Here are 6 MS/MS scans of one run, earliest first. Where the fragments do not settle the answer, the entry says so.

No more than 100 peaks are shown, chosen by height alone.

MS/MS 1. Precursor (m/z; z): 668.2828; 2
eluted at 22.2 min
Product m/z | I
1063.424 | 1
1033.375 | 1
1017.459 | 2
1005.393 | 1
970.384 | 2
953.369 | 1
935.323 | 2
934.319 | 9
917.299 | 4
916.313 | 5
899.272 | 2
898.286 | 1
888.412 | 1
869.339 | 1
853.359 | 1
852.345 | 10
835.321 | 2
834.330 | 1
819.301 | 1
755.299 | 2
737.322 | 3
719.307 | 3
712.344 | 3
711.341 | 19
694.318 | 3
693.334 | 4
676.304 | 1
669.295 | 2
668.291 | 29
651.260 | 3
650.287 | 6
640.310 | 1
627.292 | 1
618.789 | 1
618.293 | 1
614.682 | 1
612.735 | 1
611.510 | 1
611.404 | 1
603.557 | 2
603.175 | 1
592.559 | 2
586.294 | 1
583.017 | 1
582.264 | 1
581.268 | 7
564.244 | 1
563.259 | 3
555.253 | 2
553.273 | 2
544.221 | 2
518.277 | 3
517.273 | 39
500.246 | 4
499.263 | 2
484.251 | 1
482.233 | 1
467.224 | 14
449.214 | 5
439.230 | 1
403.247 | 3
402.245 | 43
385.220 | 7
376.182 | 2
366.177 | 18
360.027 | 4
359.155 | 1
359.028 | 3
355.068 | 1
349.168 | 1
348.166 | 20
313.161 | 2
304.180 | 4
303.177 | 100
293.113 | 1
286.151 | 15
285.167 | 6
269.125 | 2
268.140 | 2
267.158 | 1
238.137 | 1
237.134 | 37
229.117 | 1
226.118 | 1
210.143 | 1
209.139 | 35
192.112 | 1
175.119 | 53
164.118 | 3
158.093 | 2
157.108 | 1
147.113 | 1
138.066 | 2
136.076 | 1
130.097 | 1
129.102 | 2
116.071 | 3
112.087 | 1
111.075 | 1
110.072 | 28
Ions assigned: 110.072 = immonium H, 111.075 = immonium H 13C, 112.087 = immonium R-NH3, 157.108 = y1-H2O, 158.093 = y1-NH3, 175.119 = y1, 209.139 = a2, 210.143 = a2 13C, 229.117 = VE internal, 237.134 = b2, 238.137 = b2 13C, 285.167 = y2-H2O, 286.151 = y2-NH3, 303.177 = y2, 304.180 = y2 13C, 348.166 = b3-H2O, 349.168 = b3-H2O 13C, 366.177 = b3, 385.220 = y3-NH3, 402.245 = y3, 403.247 = y3 13C, 439.230 = a4, 449.214 = b4-H2O, 467.224 = b4, 499.263 = y4-H2O, 500.246 = y4-NH3, 517.273 = y4, 518.277 = y4 13C, 553.273 = a5, 563.259 = b5-H2O, 564.244 = b5-NH3, 581.268 = b5, 650.287 = b6-H2O, 755.299 = y6, 869.339 = y7, 916.313 = b8-H2O, 917.299 = b8-NH3, 934.319 = b8, 935.323 = b8 13C, 953.369 = y8-NH3, 970.384 = y8
Potential peptides:
1. HVETNSC[Trioxidation]DVQR (0.90)
Mass error: -0.8 ppm
Neutral mass: 1334.551 Da

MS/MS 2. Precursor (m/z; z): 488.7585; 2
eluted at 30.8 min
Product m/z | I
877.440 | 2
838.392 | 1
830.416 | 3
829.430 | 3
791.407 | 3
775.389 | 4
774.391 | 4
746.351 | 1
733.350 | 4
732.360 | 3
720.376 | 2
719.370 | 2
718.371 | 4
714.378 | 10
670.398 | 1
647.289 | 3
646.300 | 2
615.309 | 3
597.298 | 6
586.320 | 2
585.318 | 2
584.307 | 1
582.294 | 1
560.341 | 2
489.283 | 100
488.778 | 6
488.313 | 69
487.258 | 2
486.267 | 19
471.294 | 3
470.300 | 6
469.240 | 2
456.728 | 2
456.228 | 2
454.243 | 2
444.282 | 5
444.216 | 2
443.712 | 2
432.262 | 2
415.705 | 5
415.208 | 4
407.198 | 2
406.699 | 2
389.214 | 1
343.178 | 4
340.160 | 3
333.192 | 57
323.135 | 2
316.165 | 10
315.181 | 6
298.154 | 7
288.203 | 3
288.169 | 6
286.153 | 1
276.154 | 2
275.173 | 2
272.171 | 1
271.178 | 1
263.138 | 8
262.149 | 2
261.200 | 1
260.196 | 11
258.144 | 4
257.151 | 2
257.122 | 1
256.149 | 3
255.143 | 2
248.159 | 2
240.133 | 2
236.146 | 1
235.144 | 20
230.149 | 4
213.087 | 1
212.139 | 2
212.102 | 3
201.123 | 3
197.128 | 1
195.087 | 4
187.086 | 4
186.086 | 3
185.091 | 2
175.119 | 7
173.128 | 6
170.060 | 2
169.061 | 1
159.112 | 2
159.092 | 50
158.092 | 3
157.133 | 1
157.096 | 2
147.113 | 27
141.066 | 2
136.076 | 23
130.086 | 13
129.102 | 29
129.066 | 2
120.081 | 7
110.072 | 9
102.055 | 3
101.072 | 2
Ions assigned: 101.072 = immonium Q, 129.102 = y1-H2O, 130.086 = y1-NH3, 136.076 = immonium Y, 147.113 = y1, 235.144 = a2, 236.146 = a2 13C, 258.144 = y2-NH3, 263.138 = b2, 275.173 = y2, 340.160 = PNQ internal, 389.214 = y3, 469.240 = y4-NH3, 486.267 = y4, 615.309 = y5, 714.378 = y6, 877.440 = y7
Potential peptides:
1. VYVQ[Deamidated]PNQK (0.99)
Mass error: -0.1 ppm
Neutral mass: 975.502 Da

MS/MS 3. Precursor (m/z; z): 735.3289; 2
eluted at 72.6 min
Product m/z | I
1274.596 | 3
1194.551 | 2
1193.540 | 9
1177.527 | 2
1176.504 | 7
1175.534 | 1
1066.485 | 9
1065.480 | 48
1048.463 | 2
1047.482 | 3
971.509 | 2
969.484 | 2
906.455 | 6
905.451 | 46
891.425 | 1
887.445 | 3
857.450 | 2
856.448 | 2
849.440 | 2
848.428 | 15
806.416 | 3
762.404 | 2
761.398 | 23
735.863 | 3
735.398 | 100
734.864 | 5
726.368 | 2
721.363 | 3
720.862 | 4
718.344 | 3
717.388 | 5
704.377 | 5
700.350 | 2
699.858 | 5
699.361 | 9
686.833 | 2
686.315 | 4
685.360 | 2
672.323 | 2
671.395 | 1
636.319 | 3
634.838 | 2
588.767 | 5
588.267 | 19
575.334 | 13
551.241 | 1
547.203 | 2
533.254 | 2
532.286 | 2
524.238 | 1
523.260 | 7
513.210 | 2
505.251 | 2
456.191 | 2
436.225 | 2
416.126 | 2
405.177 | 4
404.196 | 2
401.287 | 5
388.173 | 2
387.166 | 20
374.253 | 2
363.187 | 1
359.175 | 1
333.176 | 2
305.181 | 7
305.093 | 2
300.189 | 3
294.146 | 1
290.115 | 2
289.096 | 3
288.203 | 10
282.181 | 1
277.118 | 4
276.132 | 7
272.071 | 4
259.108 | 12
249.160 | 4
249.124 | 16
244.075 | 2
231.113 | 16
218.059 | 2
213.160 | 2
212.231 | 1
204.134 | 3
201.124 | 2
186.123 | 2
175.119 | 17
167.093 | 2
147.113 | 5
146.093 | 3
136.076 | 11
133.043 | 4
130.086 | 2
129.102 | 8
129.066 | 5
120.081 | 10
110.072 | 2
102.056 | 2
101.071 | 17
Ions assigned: 101.071 = immonium Q, 102.056 = a1, 120.081 = immonium F, 133.043 = immonium C(cam), 175.119 = y1, 218.059 = C[Carbamidomethyl]G internal, 249.124 = a2, 259.108 = b2-H2O, 276.132 = FQ internal, 277.118 = b2, 288.203 = y2, 289.096 = QC[Carbamidomethyl] internal, 305.093 = C[Carbamidomethyl]GS internal, 387.166 = b3-H2O, 401.287 = y3, 405.177 = b3, 524.238 = y9-H2O^2, 575.334 = y4, 588.267 = y10-H2O^2, 588.767 = y10-H2O^2 13C, 704.377 = y5, 761.398 = y6, 762.404 = y6 13C, 848.428 = y7, 887.445 = y8-H2O, 905.451 = y8, 906.455 = y8 13C, 1048.463 = y9-NH3, 1065.480 = y9, 1066.485 = y9 13C, 1175.534 = y10-H2O, 1176.504 = y10-NH3, 1193.540 = y10, 1194.551 = y10 13C
Potential peptides:
1. EFQC[Carbamidomethyl]GSGEC[Propionamide]ILR (0.90)
Mass error: -0.4 ppm
Neutral mass: 1468.643 Da

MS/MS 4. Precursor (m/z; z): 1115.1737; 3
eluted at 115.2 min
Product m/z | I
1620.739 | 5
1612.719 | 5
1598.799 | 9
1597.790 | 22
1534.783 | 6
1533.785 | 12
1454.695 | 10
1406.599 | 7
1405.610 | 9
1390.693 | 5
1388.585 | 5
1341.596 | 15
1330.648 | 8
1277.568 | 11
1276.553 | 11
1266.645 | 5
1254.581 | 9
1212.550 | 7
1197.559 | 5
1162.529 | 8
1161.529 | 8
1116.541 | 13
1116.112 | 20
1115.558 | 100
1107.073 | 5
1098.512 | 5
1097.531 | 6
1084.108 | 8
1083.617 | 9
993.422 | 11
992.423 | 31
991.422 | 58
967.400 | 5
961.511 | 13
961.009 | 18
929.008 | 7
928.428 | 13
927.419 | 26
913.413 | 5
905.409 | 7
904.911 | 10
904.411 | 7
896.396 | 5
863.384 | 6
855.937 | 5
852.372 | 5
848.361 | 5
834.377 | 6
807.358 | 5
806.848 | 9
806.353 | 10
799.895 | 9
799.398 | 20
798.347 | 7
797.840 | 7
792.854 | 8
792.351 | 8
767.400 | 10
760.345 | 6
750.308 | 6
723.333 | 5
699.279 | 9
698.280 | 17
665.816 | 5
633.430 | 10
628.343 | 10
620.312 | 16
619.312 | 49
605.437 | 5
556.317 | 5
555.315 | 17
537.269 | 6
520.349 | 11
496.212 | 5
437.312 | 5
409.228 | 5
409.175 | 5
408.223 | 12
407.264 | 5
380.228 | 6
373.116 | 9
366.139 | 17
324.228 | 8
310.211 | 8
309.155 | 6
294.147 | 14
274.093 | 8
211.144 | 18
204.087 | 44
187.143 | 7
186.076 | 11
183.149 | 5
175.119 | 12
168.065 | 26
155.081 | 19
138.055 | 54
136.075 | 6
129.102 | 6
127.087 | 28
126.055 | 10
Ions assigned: 127.087 = a2, 129.102 = y1-H2O, 155.081 = b2, 294.147 = y2, 309.155 = b4, 373.116 = PC[Carbamidomethyl]D internal, 380.228 = a5, 408.223 = b5, 409.175 = y3, 409.228 = b5 13C, 496.212 = y8^2, 537.269 = b6, 555.315 = y5-CH4SO, 556.317 = y5-CH4SO 13C, 619.312 = y5, 620.312 = y5 13C, 698.280 = PC[Carbamidomethyl]DPLD internal, 699.279 = PC[Carbamidomethyl]DPLD internal 13C, 723.333 = b8, 797.840 = b15-NH3^2, 798.347 = b15-NH3^2 13C, 806.353 = b15^2, 806.848 = b15^2 13C, 834.377 = b9-H2O, 852.372 = b9, 904.411 = b17-H2O^2, 904.911 = b17-NH3^2, 905.409 = b17-NH3^2 13C, 913.413 = b17^2, 927.419 = y8-CH4SO, 928.428 = y8-CH4SO 13C, 967.400 = b10, 991.422 = y8, 992.423 = y8 13C, 993.422 = y8 13C2, 1097.531 = y10-CH4SO, 1161.529 = y10, 1162.529 = y10 13C, 1212.550 = y11-CH4SO, 1276.553 = y11, 1341.596 = y12-CH4SO, 1388.585 = y12-NH3, 1405.610 = y12
Potential peptides:
1. GPPGVEDAEDKC[Carbamidomethyl]ENIITIEN[Deamidated]GIPC[Carbamidomethyl]DPLDM[Oxidation]K (0.90)
Mass error: +1.5 ppm
Neutral mass: 3342.499 Da

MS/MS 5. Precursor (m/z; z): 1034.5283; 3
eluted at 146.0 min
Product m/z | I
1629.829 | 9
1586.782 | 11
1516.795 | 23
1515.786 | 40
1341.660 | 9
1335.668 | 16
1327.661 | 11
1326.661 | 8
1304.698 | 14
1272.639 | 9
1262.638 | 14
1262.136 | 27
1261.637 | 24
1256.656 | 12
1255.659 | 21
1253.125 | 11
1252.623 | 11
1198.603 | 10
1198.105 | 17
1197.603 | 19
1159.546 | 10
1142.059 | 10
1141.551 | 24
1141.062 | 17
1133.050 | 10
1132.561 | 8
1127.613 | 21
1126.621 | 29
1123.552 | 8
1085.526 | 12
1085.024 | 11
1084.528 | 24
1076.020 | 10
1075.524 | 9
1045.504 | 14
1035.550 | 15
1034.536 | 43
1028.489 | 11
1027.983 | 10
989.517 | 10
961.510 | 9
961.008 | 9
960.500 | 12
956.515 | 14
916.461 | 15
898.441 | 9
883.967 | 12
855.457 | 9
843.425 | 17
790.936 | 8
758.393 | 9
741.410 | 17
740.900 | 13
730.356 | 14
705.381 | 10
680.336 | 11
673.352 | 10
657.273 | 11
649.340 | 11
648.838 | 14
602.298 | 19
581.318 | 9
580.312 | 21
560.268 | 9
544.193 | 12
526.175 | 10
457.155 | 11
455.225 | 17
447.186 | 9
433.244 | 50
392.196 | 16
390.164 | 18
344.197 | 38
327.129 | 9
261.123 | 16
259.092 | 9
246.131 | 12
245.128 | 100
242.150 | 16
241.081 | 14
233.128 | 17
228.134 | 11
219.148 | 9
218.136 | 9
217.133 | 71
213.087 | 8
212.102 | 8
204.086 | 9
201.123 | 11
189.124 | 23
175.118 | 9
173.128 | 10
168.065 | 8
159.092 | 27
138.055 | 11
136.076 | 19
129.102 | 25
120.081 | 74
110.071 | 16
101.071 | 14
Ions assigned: 101.071 = immonium Q, 120.081 = immonium F, 136.076 = immonium Y, 189.124 = y2, 241.081 = b2-H2O, 259.092 = b2, 344.197 = PFV internal, 392.196 = FPF internal, 433.244 = y4, 457.155 = b4-H2O, 544.193 = b5-H2O, 580.312 = y5, 581.318 = y5 13C, 657.273 = b6-H2O, 680.336 = b12^2, 898.441 = b8-H2O, 916.461 = b8, 1027.983 = b18^2, 1028.489 = b18^2 13C, 1045.504 = b9, 1075.524 = b19-H2O^2, 1076.020 = b19-H2O^2 13C, 1084.528 = b19^2, 1085.024 = b19^2 13C, 1085.526 = b19^2 13C2, 1132.561 = b20-NH3^2, 1141.062 = b20^2, 1159.546 = b10, 1197.603 = b21^2, 1198.105 = b21^2 13C, 1198.603 = b21^2 13C2, 1252.623 = b22-H2O^2, 1253.125 = b22-H2O^2 13C, 1255.659 = y11, 1256.656 = y11 13C, 1261.637 = b22^2, 1262.136 = b22^2 13C, 1262.638 = b22^2 13C2, 1272.639 = b11, 1326.661 = b23-NH3^2, 1341.660 = b12-H2O, 1515.786 = y13, 1516.795 = y13 13C, 1586.782 = b14, 1629.829 = y14
Potential peptides:
1. EEDTSLKLENLSLNPYEGLLLQFPFVA plus a sodium ion in place of a proton (+21.982 Da), site not determined (0.90)
Neutral mass: 3100.563 Da

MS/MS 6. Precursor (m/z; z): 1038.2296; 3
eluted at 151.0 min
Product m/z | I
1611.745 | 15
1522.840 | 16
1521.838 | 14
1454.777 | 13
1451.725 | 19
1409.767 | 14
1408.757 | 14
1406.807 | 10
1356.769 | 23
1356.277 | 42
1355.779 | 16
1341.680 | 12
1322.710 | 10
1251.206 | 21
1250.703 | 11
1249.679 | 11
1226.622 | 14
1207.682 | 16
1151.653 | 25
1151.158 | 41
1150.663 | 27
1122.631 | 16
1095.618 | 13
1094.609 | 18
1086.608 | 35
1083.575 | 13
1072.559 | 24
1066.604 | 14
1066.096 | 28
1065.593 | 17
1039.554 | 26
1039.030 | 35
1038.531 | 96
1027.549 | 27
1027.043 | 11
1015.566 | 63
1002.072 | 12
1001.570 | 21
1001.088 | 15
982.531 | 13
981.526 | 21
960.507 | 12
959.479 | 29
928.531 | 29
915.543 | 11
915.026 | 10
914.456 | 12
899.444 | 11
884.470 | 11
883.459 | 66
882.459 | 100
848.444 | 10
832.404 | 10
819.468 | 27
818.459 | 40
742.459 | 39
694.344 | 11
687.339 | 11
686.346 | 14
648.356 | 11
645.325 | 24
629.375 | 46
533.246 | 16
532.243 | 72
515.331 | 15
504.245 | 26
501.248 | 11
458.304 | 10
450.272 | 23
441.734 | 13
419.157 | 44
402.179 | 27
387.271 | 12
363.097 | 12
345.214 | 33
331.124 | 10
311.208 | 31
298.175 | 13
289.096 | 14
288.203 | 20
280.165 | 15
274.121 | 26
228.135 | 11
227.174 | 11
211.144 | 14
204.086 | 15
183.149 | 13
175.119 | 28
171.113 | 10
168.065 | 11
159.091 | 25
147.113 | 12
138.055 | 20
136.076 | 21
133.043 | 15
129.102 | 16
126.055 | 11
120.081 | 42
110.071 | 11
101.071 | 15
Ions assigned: 101.071 = immonium Q, 110.071 = immonium H, 120.081 = immonium F, 133.043 = immonium C(cam), 175.119 = y1, 274.121 = b2, 288.203 = y2, 387.271 = y3, 402.179 = b3, 419.157 = PGLC[Trioxidation] internal, 441.734 = y8^2, 501.248 = b4, 532.243 = PGLC[Trioxidation]I internal, 533.246 = PGLC[Trioxidation]I internal 13C, 645.325 = PGLC[Trioxidation]IL internal, 648.356 = y6, 818.459 = y8-CH4SO, 819.468 = y8-CH4SO 13C, 848.444 = b7, 882.459 = y8, 883.459 = y8 13C, 884.470 = y8 13C2, 981.526 = y9, 982.531 = y9 13C, 1027.043 = y19^2, 1027.549 = y19^2 13C, 1083.575 = y20^2, 1094.609 = y10, 1095.618 = y10 13C, 1207.682 = y11, 1408.757 = y13, 1409.767 = y13 13C, 1521.838 = y14, 1522.840 = y14 13C
Potential peptides:
1. LC[Carbamidomethyl]QVSFLVLPGLC[Trioxidation]ILSNILVPHGM[Oxidation]GVLR (0.80)
Neutral mass: 3111.667 Da

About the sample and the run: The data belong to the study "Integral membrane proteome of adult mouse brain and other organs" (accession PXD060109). Sample species: Mus musculus. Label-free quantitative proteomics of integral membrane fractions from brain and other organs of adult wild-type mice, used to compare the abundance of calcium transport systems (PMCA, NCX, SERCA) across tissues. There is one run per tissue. Sample conditions: genotype: wild type; material: kidney; extract: integral membrane fraction (carbonate-extracted); time: adult. Protein digestion was performed with trypsin.